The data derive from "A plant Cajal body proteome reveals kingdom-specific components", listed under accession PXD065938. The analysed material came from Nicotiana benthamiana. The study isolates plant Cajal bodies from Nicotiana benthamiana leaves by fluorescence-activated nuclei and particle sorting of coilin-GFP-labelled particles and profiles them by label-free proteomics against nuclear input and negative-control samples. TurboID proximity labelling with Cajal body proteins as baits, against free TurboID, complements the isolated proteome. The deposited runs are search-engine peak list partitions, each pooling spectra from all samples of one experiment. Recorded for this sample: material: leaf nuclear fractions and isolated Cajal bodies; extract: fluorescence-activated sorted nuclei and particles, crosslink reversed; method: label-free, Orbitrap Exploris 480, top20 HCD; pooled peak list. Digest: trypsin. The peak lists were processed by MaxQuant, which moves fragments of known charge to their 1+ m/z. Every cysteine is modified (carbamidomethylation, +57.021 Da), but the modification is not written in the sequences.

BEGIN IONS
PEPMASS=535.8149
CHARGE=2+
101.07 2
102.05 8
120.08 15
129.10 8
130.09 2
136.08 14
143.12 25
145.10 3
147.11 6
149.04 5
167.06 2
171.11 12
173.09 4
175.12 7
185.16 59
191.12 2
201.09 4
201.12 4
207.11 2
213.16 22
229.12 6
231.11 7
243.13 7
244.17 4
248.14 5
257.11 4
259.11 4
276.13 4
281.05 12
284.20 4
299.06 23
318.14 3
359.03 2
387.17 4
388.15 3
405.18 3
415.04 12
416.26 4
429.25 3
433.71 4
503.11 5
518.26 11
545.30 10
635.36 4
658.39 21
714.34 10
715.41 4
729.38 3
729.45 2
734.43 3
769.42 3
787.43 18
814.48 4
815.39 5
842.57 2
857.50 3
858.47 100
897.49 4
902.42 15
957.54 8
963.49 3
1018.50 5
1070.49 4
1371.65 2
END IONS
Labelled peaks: 175.12 (y1 +R) | 416.26 (y3 +QI) | 545.30 (y4 +E) | 658.39 (y5 +L) | 787.43 (y6 +E) | 858.47 (y7 +A) | 957.54 (y8 +V) | 213.16 (b2 +LV) | 284.20 (b3 +A) | 769.42 (y6-H2O) | 185.16 (a2) | 143.12 (int VA-CO) | 171.11 (int VA) | 173.09 (int AE-CO) | 201.09 (int AE) | 243.13 (int EL) | 101.07 (immonium Q) | 102.05 (immonium E)
Peptide matches:
1. LVAELEQIR (99%)
Chemical formula: C47H83N13O15
Precursor error: +1.9 ppm
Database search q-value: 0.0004
Precursor neutral mass: 1069.615 Da